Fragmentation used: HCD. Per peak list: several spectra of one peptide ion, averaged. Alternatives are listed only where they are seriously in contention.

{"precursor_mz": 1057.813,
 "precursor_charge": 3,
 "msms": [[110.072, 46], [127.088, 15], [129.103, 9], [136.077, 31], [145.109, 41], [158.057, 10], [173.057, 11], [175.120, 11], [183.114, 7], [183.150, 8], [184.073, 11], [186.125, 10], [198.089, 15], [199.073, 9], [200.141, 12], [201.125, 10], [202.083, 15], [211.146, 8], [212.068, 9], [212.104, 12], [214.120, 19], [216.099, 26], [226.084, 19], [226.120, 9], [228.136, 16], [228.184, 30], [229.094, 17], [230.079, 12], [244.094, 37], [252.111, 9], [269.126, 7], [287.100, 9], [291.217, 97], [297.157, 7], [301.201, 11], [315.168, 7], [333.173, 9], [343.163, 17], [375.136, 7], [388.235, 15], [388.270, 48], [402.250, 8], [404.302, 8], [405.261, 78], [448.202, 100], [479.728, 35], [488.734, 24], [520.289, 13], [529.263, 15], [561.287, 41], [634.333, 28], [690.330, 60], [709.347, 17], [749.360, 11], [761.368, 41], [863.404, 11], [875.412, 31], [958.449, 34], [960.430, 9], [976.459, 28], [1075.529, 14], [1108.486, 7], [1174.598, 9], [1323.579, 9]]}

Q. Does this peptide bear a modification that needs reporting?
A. Yes. Modification entry: an iTRAQ 4-plex tag on the N-terminus and an iTRAQ 4-plex tag on K26.

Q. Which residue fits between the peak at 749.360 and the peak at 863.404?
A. The spacing of 114.044 matches asparagine (N), whose residue mass is 114.043.

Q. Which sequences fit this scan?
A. (+144.10)-GMDIEANTVVNEMSNVTNMNNDNDNK(+144.10)
Reliability: very strong

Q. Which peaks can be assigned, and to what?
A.
- 145.109: intact tag
- 183.114: internal TV-H2O
- 184.073: internal SN-H2O
- 186.125: internal VN-CO
- 198.089: internal NT-H2O
- 201.125: internal TV
- 202.083: internal SN
- 214.120: internal VN
- 216.099: internal NT
- 226.084: internal NE-H2O
- 229.094: internal NN
- 230.079: internal ND
- 244.094: internal NE
- 291.217: y1+
- 297.157: internal NTV-H2O
- 315.168: internal NTV
- 333.173: b2+
- 343.163: internal VNE
- 375.136: internal NEM
- 388.235: y2-NH3+
- 405.261: y2+
- 448.202: b3+
- 520.289: y3+
- 561.287: b4+
- 634.333: y4+
- 690.330: b5+
- 749.360: y5+
- 761.368: b6+
- 863.404: y6+
- 875.412: b7+
- 958.449: b8-H2O+
- 960.430: y7-NH3+
- 976.459: b8+
- 1075.529: b9+
- 1108.486: y8+
- 1174.598: b10+
- 1323.579: y10+

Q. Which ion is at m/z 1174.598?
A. m/z 1174.598 is due to b10+, that is, the first 10 residues (GMDIEANTVV), charge 1+.

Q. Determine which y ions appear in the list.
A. y1, y2, y3, y4, y5, y6, y8 and y10.